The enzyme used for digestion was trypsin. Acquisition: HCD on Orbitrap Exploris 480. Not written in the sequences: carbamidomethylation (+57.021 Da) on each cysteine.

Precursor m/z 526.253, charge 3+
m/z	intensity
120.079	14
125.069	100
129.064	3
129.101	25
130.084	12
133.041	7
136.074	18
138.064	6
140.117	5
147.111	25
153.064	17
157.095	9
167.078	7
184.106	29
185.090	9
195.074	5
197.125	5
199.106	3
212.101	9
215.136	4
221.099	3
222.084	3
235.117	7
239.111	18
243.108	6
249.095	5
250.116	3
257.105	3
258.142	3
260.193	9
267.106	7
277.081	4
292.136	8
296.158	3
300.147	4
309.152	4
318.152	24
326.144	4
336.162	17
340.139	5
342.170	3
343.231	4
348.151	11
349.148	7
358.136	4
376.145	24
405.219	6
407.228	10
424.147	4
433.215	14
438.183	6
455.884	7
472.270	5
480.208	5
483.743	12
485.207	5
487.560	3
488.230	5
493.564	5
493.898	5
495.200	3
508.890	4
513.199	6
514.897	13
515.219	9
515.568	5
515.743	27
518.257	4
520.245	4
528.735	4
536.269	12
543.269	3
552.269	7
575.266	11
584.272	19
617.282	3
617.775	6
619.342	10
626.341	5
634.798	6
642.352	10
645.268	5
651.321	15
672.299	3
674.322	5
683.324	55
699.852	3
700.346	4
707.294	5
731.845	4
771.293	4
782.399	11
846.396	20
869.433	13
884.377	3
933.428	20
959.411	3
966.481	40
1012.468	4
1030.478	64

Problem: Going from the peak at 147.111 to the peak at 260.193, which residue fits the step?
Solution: Taking the difference yields 113.082, in agreement with leucine or isoleucine (L/I), residue mass 113.084.

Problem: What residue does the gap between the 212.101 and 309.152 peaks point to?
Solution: The spacing comes out at 97.051. That corresponds to proline (P), residue mass 97.053.

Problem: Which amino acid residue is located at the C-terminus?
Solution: K (lysine).

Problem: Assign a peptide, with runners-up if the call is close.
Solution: NPPTHPSYFEM[+15.9949]IK (prob. 0.99)

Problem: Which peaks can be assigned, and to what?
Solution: y8 = 1030.478, y11 2+ = 683.324, y8-CH4SO = 966.481, a2 = 184.106, y8 2+ = 515.743, y1-H2O = 129.101, y1 = 147.111, internal-PTH-H2O = 318.152, y7 = 933.428, y6 = 846.396, y9 2+ = 584.272, imm(Y) = 136.074, internal-PTH = 336.162, y11-CH4SO 2+ = 651.321, internal-PPTH = 433.215, imm(F) = 120.079, y7-CH4SO = 869.433, y4 = 536.269, y1-NH3 = 130.084, y8-CH4SO 2+ = 483.743, internal-PSY = 348.151, y9-H2O 2+ = 575.266, y6-CH4SO = 782.399, y5-CH4SO = 619.342, y3 = 407.228, y2 = 260.193, b2 = 212.101, y11 3+ = 455.884, y9-CH4SO 2+ = 552.269, y10 2+ = 634.798, internal-HPSY = 485.207, y11-H2O 2+ = 674.322, y12 3+ = 488.230, y4-CH4SO = 472.270, b2-NH3 = 195.074, b3 = 309.152, y12 2+ = 731.845, internal-PSYFEM[+15.9949] = 771.293, internal-FEM[+15.9949] = 424.147, parent-H2O 3+ = 520.245, y4-H2O = 518.257, y3-CH4SO = 343.231, y8-H2O = 1012.468, y12-CH4SO 2+ = 699.852, y5 2+ = 342.170, internal-PPT = 296.158